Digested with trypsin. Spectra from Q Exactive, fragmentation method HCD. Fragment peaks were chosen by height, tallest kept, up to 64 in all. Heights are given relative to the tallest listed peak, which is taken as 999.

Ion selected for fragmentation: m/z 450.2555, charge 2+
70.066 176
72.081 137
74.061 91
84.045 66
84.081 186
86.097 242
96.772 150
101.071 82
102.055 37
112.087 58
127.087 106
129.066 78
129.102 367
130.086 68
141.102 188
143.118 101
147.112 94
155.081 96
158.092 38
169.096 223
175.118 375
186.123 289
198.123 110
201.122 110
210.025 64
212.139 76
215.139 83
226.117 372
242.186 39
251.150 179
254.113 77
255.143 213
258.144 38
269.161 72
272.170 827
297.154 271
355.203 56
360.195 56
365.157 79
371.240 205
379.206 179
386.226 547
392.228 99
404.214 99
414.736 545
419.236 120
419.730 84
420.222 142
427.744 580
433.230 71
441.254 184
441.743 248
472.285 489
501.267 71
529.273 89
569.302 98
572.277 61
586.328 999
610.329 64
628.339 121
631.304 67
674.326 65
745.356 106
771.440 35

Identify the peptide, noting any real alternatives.
AGK[Carbamidomethyl]NTVPR
Estimated confidence: probable

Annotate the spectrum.
immonium P = 70.07, immonium V = 72.08, immonium T = 74.06, a2 = 101.07, immonium R-NH3 = 112.09, b2 = 129.07, y1-NH3 = 158.09, y1 = 175.12, int TV = 201.12, y2-NH3 = 255.14, y2 = 272.17, b3-NH3 = 297.15, y3 = 371.24, y6(2+) = 386.23, y7(2+) = 414.74, p-H2O(2+) = 441.25, p-NH3(2+) = 441.74, y4 = 472.29, b5 = 529.27, y5-NH3 = 569.30, y5 = 586.33, b6-H2O = 610.33, b6 = 628.34, y6 = 771.44

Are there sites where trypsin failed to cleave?
Zero missed sites.

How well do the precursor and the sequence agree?
A theoretical m/z of 450.2565 puts the error at -2.2 ppm.